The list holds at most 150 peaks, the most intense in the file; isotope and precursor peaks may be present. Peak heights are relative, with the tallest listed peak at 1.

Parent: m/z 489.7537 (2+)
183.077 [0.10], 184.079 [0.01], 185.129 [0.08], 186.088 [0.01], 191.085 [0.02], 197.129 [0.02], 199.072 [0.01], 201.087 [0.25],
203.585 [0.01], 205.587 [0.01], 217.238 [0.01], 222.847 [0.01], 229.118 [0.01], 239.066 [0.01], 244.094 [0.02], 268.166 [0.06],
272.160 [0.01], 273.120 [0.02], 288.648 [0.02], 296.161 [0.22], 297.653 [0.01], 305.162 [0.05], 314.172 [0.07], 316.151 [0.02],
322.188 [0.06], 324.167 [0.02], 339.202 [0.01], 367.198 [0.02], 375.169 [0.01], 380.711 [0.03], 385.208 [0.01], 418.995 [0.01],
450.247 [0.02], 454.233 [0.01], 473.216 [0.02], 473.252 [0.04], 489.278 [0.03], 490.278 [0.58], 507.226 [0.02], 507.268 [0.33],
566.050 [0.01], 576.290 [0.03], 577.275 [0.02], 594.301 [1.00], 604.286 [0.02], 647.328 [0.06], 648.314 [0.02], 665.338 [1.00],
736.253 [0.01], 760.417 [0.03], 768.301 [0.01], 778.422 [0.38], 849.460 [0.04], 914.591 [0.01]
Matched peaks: {"183.077": "b2-H2O", "184.079": "b2-H2O M+1", "185.129": "internal AL", "186.088": "internal GQ", "201.087": "b2", "272.160": "internal LAS", "273.120": "internal SGQ", "288.648": "y5-H2O^2", "296.161": "b3-H2O", "297.653": "y5^2", "305.162": "y2-NH3", "314.172": "b3", "322.188": "y2", "324.167": "y6-H2O^2", "367.198": "b4-H2O", "380.711": "y7-H2O^2", "385.208": "b4", "450.247": "y3", "454.233": "b5-H2O", "507.268": "y4", "576.290": "y5-H2O", "577.275": "y5-NH3", "594.301": "y5", "647.328": "y6-H2O", "648.314": "y6-NH3", "665.338": "y6", "760.417": "y7-H2O", "778.422": "y7", "849.460": "y8"}
Proposed peptides: {"EALASGQFR": "99%"}
Modified residues: none
Cleavages seen: 7 of 8
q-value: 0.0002
Precursor neutral mass: 977.493 Da

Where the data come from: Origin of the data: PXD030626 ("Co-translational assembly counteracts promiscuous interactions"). The sample originates from Saccharomyces cerevisiae. Sample conditions: material: affinity pull-down eluate. Enzyme used for proteolysis: trypsin. Spectra were acquired on Orbitrap Fusion Lumos. Fragment m/z values are singly charged equivalents where a charge could be assigned, and as recorded otherwise.